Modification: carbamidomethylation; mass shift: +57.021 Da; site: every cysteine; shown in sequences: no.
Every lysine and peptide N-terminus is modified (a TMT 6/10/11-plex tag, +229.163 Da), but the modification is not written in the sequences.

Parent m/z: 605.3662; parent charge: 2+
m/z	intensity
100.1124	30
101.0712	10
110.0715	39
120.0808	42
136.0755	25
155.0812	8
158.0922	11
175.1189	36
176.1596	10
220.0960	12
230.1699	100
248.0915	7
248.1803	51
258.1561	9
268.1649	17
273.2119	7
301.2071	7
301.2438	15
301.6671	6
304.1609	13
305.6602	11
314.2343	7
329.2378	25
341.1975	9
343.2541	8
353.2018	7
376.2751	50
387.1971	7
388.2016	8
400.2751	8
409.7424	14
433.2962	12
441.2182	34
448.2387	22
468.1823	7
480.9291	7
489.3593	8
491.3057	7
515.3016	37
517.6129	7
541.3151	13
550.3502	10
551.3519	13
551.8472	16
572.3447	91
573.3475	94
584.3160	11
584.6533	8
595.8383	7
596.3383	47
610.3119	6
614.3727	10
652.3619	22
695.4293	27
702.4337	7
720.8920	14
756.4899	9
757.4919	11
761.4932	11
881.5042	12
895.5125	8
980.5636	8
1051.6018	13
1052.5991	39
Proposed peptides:
1. VADVYGK 0.98
Modified residues: only the fixed ones
Calculated monoisotopic mass: 1208.7171 Da
Intensity explained: 24%
Cleavages seen: 6 of 6
Order not shown by the fragments: none
Fragment ions: imm Y at 136.0755 | tag ion at 230.1699 | a1 at 301.2438 | b1 at 329.2378 | y1 at 376.2751 | b2 at 400.2751 | y2 at 433.2962 | b3 at 515.3016 | b4 at 614.3727 | y4 at 695.4293

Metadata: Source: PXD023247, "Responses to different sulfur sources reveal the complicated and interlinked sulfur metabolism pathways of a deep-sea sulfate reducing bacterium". Sample organism: Oceanidesulfovibrio marinus. Sample details: run type: fraction series; strain: CS1; material: cells. The digestion used trypsin. Peptides were fragmented with HCD and the spectra were recorded on Q Exactive Plus.